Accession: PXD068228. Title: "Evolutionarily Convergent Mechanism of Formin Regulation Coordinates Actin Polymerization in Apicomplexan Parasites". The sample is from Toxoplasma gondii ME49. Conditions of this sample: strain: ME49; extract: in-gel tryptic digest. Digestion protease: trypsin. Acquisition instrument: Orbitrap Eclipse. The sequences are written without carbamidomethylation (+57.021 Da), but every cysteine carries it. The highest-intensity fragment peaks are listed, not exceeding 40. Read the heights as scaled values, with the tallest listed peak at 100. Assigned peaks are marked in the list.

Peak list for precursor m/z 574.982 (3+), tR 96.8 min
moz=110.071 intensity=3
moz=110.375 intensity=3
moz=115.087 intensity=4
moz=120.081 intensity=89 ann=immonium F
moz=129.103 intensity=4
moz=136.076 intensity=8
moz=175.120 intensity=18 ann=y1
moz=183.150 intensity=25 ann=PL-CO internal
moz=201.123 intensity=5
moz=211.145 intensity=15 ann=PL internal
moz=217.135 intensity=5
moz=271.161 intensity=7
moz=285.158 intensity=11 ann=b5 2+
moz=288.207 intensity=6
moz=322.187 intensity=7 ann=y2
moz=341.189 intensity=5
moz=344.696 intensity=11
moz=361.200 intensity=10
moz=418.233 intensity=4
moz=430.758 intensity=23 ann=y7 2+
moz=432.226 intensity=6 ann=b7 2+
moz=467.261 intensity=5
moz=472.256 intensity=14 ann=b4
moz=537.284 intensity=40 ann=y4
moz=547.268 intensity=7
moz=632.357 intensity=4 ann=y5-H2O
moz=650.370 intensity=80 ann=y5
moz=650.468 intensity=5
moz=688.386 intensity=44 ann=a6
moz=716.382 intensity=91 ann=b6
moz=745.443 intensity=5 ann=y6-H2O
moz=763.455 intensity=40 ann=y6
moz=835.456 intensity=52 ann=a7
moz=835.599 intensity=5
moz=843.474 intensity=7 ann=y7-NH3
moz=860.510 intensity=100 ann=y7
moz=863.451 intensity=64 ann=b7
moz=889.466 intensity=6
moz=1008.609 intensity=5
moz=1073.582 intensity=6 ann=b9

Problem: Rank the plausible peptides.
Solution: LRDSPFFPLLTNFR (very high, 99%)

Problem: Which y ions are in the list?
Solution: y1, y2, y4, y5, y6 and y7.

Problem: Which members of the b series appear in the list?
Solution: b4, b5, b6, b7 and b9.